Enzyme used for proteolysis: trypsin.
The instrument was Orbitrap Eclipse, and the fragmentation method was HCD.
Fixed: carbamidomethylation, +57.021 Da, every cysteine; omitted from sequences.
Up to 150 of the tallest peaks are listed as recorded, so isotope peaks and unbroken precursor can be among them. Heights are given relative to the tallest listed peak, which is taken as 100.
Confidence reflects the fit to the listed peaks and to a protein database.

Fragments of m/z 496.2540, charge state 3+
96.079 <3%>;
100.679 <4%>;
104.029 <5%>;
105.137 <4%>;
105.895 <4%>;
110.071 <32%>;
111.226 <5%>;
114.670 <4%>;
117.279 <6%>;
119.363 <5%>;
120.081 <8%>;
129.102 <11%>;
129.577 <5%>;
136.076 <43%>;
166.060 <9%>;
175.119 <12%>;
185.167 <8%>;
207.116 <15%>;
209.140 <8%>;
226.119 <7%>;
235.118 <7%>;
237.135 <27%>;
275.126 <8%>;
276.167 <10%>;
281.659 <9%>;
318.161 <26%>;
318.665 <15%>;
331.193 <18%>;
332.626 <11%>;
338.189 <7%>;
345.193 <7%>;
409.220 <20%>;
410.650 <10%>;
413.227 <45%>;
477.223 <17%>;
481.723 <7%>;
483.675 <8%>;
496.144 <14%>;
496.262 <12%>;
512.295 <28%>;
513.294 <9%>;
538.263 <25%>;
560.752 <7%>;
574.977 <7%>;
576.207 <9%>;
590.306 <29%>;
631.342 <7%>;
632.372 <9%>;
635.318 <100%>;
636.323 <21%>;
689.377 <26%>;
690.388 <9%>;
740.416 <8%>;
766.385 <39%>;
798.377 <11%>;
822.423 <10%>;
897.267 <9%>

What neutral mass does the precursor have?
1485.740 Da = 3 × (m/z − 1.00728).

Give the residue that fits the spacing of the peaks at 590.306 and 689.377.
Gap 99.071: valine (V), residue mass 99.068.

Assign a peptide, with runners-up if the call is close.
TTHHLVYPESFR
Conf.: near certain

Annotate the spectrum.
110.071 immonium H | 120.081 immonium F | 136.076 immonium Y | 175.119 y1 | 275.126 HH internal | 318.161 y5^2 | 318.665 y5^2 M+1 | 345.193 b6^2 | 409.220 y3 | 477.223 b4 | 538.263 y4 | 590.306 b5 | 635.318 y5 | 636.323 y5 M+1 | 689.377 b6 | 798.377 y6

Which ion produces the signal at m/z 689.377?
Ion: b6. m/z: 689.377. Corresponds to the first 6 residues (TTHHLV), charge 1+.

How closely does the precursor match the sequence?
Expected m/z 496.2528; deviation +2.5 ppm.